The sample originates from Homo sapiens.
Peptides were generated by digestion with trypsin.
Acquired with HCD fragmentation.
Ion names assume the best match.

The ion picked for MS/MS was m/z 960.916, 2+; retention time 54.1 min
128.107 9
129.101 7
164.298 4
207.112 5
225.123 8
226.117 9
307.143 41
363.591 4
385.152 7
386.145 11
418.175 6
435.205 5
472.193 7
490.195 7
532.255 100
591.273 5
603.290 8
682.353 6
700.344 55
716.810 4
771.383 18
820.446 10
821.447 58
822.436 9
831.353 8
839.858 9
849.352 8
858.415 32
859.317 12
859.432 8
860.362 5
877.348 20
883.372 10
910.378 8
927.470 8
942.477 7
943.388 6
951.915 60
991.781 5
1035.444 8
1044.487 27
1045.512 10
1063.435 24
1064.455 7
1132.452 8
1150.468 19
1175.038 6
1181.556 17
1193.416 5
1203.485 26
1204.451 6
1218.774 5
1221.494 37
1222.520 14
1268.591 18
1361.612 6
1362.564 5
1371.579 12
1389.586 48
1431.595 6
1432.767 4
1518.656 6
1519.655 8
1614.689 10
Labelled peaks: 307.14: y2, 435.21: y3, 532.26: y4, 603.29: y5, 700.34: y6, 771.38: y7, 858.42: y8, 1044.49: y9, 1181.56: y10, 591.27: y10++, 1268.59: y11, 1518.66: y13, 839.86: y14++, 883.37: y15++, 490.20: b4, 877.35: b7, 1063.44: b8, 1150.47: b9, 1221.49: b10, 1389.59: b12, 1614.69: b14, 129.10: y1-H2O, 418.18: y3-NH3, 831.35: y14-NH3++, 225.12: b2-H2O, 385.15: b3-H2O, 472.19: b4-H2O, 1132.45: b9-H2O, 1203.49: b10-H2O, 1371.58: b12-H2O, 128.11: a1, 849.35: a7, 951.92: parent-H2O++, 226.12: internal-PQ, 1519.66: y13 iso1
Best candidate: [+42.0106]-LSC[+57.0215]SYSHWSAPAPQC[+57.0215]K, 0.99
Chemical formula: C83H121N23O26S2
Protein: C4b-binding protein alpha chain (C4BPA, P04003)
Position in protein: 466-481